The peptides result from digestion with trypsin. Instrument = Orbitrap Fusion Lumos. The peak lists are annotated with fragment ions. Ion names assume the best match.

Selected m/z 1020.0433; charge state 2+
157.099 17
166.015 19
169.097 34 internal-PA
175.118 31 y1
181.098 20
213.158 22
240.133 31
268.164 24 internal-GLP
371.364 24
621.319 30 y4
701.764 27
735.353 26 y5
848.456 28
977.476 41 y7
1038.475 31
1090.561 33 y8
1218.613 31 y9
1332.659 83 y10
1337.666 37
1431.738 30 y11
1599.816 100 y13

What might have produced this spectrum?
AGLPTPAVNQIELNPYWR
Confidence: 0.99

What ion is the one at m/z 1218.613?
m/z 1218.613 = y9; the last 9 residues (QIELNPYWR), charge 1+.

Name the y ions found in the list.
y1, y4, y5, y7, y8, y9, y10, y11 and y13.

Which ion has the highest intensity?
The peak at m/z 1599.816 is y13: the last 13 residues (PAVNQIELNPYWR), charge 1+.